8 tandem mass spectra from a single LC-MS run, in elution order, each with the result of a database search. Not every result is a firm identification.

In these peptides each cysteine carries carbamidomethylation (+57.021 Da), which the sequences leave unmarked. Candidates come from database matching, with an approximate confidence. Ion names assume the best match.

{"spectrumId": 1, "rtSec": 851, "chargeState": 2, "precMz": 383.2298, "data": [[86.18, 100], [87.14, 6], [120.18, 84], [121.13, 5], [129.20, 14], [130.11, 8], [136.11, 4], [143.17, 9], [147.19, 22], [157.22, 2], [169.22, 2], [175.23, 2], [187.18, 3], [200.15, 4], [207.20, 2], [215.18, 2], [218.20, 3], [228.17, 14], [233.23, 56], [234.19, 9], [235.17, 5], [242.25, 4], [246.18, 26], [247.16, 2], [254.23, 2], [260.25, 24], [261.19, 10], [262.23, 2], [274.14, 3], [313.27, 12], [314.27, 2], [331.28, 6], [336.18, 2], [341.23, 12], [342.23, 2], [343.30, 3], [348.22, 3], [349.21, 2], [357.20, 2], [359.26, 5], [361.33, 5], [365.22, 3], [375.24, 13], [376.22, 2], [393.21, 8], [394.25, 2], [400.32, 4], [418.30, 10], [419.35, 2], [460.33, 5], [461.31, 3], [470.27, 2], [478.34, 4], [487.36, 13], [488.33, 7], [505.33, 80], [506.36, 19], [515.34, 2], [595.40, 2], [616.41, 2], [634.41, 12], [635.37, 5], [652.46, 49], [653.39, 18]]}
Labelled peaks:
  147.19 y_1 +K
  260.25 y_2 +I
  361.33 y_3 +T
  418.30 y_4 +G
  505.33 y_5 +S
  652.46 y_6 +F
  261.19 b_2 +LF
  348.22 b_3 +S
  129.20 y_1-H2O
  242.25 y_2-H2O
  343.30 y_3-H2O
  400.32 y_4-H2O
  487.36 y_5-H2O
  634.41 y_6-H2O
  233.23 a_2
  478.34 a_5
  120.18 Imm-F
  419.35 y_4 iso1
  653.39 y_6 iso1
Candidate: LFSGTIK 99%
Calculated mass: 764.4432 Da | Precursor error: +2.4 ppm | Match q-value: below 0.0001 | Protein match: Elongation factor 2 (fusA, A9A4F5)

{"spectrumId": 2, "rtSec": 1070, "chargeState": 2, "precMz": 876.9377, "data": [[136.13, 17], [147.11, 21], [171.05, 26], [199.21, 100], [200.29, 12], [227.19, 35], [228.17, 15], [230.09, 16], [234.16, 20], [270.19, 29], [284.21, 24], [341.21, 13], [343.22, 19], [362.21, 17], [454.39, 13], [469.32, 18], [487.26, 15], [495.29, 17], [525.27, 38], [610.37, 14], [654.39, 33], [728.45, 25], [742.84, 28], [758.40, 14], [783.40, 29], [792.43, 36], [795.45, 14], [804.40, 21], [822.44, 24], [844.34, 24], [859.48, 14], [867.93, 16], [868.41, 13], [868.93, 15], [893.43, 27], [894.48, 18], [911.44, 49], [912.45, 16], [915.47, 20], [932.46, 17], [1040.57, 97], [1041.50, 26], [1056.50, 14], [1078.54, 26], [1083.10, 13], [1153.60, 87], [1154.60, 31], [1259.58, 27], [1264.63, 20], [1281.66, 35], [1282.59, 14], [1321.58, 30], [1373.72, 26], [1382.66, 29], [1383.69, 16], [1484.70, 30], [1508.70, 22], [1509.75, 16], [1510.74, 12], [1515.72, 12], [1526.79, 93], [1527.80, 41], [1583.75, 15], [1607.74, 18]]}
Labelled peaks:
  147.11 y_1 +K
  234.16 y_2 +S
  362.21 y_3 +Q
  525.27 y_4 +Y
  654.39 y_5 +E
  783.40 y_6 +E
  911.44 y_7 +Q
  1040.57 y_8 +E
  1153.60 y_9 +L
  1281.66 y_10 +Q
  1382.66 y_11 +T
  1526.79 y_13 +GS
  227.19 b_2 +II
  284.21 b_3 +G
  893.43 y_7-H2O
  1264.63 y_10-NH3
  1508.70 y_13-H2O
  454.39 b_5-H2O
  1373.72 b_12-H2O
  199.21 a_2
  343.22 a_4
  867.93 precursor-H2O 2+
  136.13 Imm-Y
  912.45 y_7 iso1
  1041.50 y_8 iso1
  1154.60 y_9 iso1
  1282.59 y_10 iso1
  1383.69 y_11 iso1
  1527.80 y_13 iso1
Candidate: IIGSTQLEQEEYQSK 99%
Calculated mass: 1751.8578 Da | Precursor error: +1.8 ppm | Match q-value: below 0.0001 | Protein match: Uncharacterized protein (Nmar_0611, A9A378)

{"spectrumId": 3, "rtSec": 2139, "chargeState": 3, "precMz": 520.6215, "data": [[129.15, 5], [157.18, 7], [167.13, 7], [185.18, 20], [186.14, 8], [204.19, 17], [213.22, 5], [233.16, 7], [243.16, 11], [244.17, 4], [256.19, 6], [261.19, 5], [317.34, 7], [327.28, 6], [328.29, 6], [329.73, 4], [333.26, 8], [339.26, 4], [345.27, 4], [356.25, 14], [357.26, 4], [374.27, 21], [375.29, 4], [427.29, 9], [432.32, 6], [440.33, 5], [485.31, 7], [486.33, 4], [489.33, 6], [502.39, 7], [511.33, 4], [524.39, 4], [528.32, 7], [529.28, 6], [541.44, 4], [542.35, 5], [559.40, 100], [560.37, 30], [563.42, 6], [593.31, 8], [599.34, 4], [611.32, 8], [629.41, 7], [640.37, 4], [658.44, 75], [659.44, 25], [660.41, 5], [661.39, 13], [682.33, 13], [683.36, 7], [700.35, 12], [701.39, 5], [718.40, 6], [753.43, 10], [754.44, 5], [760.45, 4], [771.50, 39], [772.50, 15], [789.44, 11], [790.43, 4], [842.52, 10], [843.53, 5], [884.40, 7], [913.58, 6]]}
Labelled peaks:
  204.19 y_2 +GK
  317.34 y_3 +L
  502.39 y_5 +QG
  559.40 y_6 +G
  658.44 y_7 +V
  771.50 y_8 +L
  842.52 y_9 +A
  913.58 y_10 +A
  261.19 b_2 +EM
  718.40 b_7
  789.44 b_8 +A
  129.15 y_1-H2O
  485.31 y_5-NH3
  542.35 y_6-NH3
  243.16 b_2-H2O
  427.29 b_4-H2O
  528.32 b_5-H2O
  629.41 b_6-H2O
  700.35 b_7-H2O
  233.16 a_2
  356.25 b_3-H2O or y_4-H2O
  374.27 y_4 or b_3
  560.37 y_6 iso1
  659.44 y_7 iso1
  701.39 b_7-H2O iso1
  772.50 y_8 iso1
  790.43 b_8 iso1
  843.53 y_9 iso1
Candidate: EMLATTAALVGQGLGK 99%
Calculated mass: 1558.8389 Da | Precursor error: +2.4 ppm | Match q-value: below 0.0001 | Protein match: Dihydroxy-acid dehydratase (ilvD, A9A271)

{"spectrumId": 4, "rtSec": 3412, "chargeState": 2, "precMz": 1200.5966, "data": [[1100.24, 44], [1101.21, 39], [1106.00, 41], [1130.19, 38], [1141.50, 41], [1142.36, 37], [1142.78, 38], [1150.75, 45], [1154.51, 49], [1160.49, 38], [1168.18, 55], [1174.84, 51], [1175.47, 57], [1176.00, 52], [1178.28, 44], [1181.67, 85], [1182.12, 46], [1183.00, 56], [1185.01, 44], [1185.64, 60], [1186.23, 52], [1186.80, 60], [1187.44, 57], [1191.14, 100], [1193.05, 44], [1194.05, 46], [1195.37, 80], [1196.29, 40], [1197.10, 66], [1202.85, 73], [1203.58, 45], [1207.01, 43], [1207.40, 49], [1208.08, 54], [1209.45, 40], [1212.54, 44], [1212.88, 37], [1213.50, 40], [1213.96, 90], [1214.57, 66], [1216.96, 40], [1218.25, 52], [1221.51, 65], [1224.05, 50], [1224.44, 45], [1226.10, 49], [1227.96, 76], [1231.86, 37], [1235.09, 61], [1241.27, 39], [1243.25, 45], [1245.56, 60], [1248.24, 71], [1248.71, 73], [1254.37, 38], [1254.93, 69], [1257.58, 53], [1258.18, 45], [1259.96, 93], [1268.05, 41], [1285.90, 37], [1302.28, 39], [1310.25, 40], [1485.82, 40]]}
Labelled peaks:
  1185.64 y_11
  1485.82 y_13 +NW
Candidate: TDLAQDATVNWYSGLFGSVLSR 60%

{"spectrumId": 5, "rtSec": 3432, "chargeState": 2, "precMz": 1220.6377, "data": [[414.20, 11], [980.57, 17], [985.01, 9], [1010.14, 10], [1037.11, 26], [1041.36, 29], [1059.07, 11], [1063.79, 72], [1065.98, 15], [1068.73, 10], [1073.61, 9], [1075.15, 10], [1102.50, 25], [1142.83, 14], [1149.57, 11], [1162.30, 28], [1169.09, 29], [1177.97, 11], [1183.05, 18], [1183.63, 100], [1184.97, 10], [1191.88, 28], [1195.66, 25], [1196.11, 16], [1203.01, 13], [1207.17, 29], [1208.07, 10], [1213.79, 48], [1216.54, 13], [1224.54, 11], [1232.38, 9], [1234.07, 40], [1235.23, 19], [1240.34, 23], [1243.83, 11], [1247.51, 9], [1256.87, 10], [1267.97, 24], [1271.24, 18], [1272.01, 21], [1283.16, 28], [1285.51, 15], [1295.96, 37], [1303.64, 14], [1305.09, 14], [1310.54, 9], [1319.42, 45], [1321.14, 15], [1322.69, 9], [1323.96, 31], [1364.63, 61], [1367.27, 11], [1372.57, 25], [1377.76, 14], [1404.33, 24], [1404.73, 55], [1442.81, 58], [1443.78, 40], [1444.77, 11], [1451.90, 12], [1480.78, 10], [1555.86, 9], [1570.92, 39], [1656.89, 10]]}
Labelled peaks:
  1232.38 y_11
  1442.81 y_13 +PI
  1555.86 y_14 +I
  1656.89 y_15 +T
  414.20 b_4
  980.57 b_9-H2O
  1443.78 y_13 iso1
Candidate: LANDLAWTIPIVLDVDEETANK 60%

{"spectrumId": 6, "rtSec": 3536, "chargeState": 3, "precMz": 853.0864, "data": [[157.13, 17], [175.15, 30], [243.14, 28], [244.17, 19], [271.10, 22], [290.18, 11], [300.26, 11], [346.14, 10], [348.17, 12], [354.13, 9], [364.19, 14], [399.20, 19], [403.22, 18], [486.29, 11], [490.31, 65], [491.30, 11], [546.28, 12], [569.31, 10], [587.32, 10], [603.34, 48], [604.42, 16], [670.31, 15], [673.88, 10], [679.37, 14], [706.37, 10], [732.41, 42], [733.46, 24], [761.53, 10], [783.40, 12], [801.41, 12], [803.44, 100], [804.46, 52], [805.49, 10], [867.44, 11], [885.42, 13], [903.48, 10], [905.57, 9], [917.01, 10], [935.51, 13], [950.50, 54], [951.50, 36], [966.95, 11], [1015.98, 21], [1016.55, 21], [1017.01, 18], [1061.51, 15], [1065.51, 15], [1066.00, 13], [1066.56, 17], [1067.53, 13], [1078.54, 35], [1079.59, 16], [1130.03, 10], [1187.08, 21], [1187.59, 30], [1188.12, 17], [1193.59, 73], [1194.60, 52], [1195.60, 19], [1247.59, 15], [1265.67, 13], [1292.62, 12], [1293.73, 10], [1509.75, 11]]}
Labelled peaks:
  175.15 y_1 +R
  290.18 y_2 +D
  403.22 y_3 +L
  490.31 y_4 +S
  603.34 y_5 +L
  732.41 y_6 +E
  803.44 y_7 +A
  950.50 y_8 +F
  1078.54 y_9 +Q
  1193.59 y_10 +D
  1292.62 y_11 +V
  935.51 y_16 2+
  271.10 b_4
  399.20 b_5 +Q
  486.29 b_6 +S
  587.32 b_7 +T
  801.41 b_9 +TL
  1265.67 b_13
  157.13 y_1-H2O
  1061.51 y_9-NH3
  569.31 b_7-H2O
  670.31 b_8-H2O
  783.40 b_9-H2O
  885.42 b_10-NH3
  1247.59 b_13-H2O
  673.88 b_14-H2O 2+
  243.14 a_4
  491.30 y_4 iso1
  604.42 y_5 iso1
  733.46 y_6 iso1
  951.50 y_8 iso1
  1079.59 y_9 iso1
  1194.60 y_10 iso1
  1293.73 y_11 iso1
Candidate: GGGVQSTTLTFDTVDQFAELSLDR 99%
Calculated mass: 2556.2344 Da | Precursor error: +1.2 ppm | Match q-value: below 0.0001

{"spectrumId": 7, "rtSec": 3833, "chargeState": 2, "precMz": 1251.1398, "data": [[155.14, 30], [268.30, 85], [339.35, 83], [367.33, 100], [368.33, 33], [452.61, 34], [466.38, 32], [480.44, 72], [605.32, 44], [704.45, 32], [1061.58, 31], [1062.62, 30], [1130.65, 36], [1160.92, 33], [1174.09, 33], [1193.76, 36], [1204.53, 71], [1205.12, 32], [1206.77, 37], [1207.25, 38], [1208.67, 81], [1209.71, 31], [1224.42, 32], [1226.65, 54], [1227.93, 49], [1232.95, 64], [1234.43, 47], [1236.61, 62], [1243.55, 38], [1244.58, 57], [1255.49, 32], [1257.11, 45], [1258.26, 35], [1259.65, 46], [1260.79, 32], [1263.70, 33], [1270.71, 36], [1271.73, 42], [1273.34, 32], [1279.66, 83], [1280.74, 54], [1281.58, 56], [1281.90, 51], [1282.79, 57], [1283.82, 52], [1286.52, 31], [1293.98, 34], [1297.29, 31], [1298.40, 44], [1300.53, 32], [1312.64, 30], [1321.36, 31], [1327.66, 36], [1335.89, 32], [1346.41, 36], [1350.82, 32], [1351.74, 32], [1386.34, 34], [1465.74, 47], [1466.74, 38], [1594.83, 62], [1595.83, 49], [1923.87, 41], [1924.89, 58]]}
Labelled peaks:
  605.32 y_5
  704.45 y_6 +V
  1061.58 y_9 +DEL
  1208.67 y_10 +F
  1279.66 y_11 +A
  1350.82 y_12 +A
  1174.09 y_21 2+
  155.14 b_2 +GP
  268.30 b_3 +L
  367.33 b_4 +V
  480.44 b_5 +I
  368.33 b_4 iso1
  1209.71 y_10 iso1
  1280.74 y_11 iso1
  1351.74 y_12 iso1
Candidate: GPLVIVDDVENAAFDELVEVETK 90%
Calculated mass: 2500.2585 Da | Precursor error: +2.6 ppm | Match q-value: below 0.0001 | Protein match: A-type ATP synthase subunit B (atpB, A9A2Q9)

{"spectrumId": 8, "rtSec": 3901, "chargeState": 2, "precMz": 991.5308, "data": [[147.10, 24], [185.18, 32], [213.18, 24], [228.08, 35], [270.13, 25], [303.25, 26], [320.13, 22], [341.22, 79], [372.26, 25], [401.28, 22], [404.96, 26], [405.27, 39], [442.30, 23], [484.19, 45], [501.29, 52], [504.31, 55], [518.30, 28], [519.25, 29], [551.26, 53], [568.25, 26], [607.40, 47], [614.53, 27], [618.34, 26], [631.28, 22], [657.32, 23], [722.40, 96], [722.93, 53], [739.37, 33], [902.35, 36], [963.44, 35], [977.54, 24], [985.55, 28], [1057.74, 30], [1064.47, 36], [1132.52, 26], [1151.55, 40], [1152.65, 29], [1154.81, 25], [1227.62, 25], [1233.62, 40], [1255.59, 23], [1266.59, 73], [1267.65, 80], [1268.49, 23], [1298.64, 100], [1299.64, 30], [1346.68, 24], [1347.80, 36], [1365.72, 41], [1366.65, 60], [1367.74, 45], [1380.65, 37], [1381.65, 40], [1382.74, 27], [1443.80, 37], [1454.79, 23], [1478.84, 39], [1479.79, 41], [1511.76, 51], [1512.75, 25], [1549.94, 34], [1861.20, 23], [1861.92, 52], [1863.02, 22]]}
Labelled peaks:
  147.10 y_1 +K
  501.29 y_4 +QLL
  614.53 y_5 +I
  1064.47 y_9
  1151.55 y_10 +S
  1266.59 y_11 +D
  1365.72 y_12 +V
  1478.84 y_13 +L
  1549.94 y_14 +A
  213.18 b_2 +LV
  270.13 b_3 +G
  504.31 b_5 +YA
  185.18 a_2
  405.27 a_4
  1152.65 y_10 iso1
  1479.79 y_13 iso1
Candidate: LVGYALVDSYDGDIQLLK 99%
Calculated mass: 1981.0408 Da | Precursor error: +3.1 ppm | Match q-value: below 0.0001 | Protein match: Uncharacterized protein (Nmar_0067, A9A558)

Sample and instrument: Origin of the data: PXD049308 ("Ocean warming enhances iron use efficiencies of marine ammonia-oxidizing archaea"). The biological material was derived from Nitrosopumilus maritimus SCM1. Experimental condition: strain: SCM1; material: whole cells; medium: trace metal clean medium with 1 mM ammonia. The peptides come from proteins digested with trypsin. Instrument of acquisition: Orbitrap Fusion. MS2 resolution: low (0.5 m/z tolerance).